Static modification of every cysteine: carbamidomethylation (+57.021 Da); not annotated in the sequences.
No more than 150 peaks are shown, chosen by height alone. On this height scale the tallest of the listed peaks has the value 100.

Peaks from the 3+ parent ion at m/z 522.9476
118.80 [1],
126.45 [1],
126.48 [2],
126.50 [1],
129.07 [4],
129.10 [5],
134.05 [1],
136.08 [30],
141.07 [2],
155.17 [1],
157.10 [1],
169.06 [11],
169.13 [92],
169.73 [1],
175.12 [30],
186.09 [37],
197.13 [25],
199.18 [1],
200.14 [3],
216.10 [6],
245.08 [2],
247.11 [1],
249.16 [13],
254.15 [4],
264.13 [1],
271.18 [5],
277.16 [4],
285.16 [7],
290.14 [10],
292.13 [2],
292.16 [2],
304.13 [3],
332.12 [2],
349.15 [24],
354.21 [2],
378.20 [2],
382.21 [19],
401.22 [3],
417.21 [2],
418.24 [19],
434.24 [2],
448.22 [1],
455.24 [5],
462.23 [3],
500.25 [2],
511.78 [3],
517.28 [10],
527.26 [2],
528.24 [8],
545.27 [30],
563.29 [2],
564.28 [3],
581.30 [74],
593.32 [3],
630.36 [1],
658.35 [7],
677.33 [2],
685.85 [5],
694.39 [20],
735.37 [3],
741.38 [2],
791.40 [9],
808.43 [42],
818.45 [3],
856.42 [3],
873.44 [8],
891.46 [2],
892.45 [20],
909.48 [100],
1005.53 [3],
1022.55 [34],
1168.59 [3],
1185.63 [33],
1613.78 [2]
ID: PVGQYITNIYKDR - 99%
Chemical formula: C71H111N19O21 | Precursor error: +0.5 ppm | Organism: Sordaria macrospora | Precursor neutral mass: 1565.821 Da
Interpreted peaks:
* 129.10 = internal VG-CO
* 136.08 = imm. Y
* 157.10 = internal VG
* 169.13 = a2
* 175.12 = y1
* 186.09 = internal GQ
* 197.13 = b2
* 216.10 = internal TN
* 249.16 = internal YI-CO
* 254.15 = b3
* 264.13 = internal QY-CO
* 277.16 = internal YI
* 285.16 = internal VGQ
* 290.14 = y2
* 292.13 = internal QY
* 292.16 = internal YK
* 349.15 = internal GQY
* 354.21 = a4
* 378.20 = internal YIT
* 382.21 = b4
* 401.22 = y3-NH3
* 418.24 = y3
* 448.22 = internal VGQY
* 455.24 = y7^2
* 462.23 = internal GQYI
* 511.78 = y8^2
* 517.28 = a5
* 527.26 = b5-H2O
* 528.24 = b5-NH3
* 545.27 = b5
* 563.29 = y4-H2O
* 564.28 = y4-NH3
* 581.30 = y4
* 593.32 = y9^2
* 630.36 = a6
* 658.35 = b6
* 685.85 = y11^2
* 694.39 = y5
* 791.40 = y6-NH3
* 808.43 = y6
* 856.42 = b8-NH3
* 873.44 = b8
* 891.46 = y7-H2O
* 892.45 = y7-NH3
* 909.48 = y7
* 1005.53 = y8-NH3
* 1022.55 = y8
* 1168.59 = y9-NH3
* 1185.63 = y9

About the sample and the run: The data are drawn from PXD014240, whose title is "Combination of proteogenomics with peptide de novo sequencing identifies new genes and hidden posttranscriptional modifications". The biological material was derived from Sordaria macrospora. Proteogenomics study refining the genome annotation of the model fungus Sordaria macrospora by combining database searches, six-frame translation and de novo peptide sequencing. Wild-type mycelium was grown in different media (BMM, CM, SWG) and for different times (2 to 7 days) to cover developmental and physiological states, including detection of A-to-I RNA editing events. The enzyme used for digestion was trypsin.